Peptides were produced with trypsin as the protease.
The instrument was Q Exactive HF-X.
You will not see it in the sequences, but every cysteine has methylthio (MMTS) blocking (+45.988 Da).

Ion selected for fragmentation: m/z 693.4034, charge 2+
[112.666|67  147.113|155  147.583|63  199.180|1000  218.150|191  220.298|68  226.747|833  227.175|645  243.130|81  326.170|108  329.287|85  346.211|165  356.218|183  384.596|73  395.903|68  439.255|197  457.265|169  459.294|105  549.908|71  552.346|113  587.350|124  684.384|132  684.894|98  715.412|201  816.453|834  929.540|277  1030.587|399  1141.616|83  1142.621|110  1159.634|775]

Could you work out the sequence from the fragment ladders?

Precursor m/z 693.4034, charge 2+, neutral mass 1384.792 Da.

Series: y; read from: C-terminus; start: water plus a proton (19.018):
y1 147.113: +128.095 = K
y2 218.150: +71.037 = A
y3 346.211: +128.061 = Q
y4 459.294: +113.083 = L/I
y5 587.350: +128.056 = Q
y6 715.412: +128.062 = Q
y7 816.453: +101.041 = T
y8 929.540: +113.087 = L/I
y9 1030.587: +101.047 = T
y10 1159.634: +129.047 = E
From the last y ion to the intact peptide (MH+): 226.17 = tentatively L/I + L/I

b fragments, read from the N-terminus, starting with one proton (1.007):
b2 227.175: +226.168 = tentatively L/I + L/I
b3 356.218: +129.043 = E
b4 457.265: +101.047 = T

Sequence with mass gaps: (226.168 Da)ETLTQQLQAK. Read L as L or I.

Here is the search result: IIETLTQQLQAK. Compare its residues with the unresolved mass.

The gap of 226.168 is II, calculated 226.168.
Peptide mass: 1384.793 Da (calculated).

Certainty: secure
Explained peaks: y1 (147.113), y2 (218.150), y3 (346.211), y4 (459.294), y5 (587.350), y6 (715.412), y7 (816.453), y8 (929.540), y9 (1030.587), y10 (1159.634), b2 (227.175), b3 (356.218), b4 (457.265), y10-H2O (1141.616), b4-H2O (439.255), b5-H2O (552.346), a2 (199.180), p-NH3²⁺ (684.894), y10-H2O 13C (1142.621)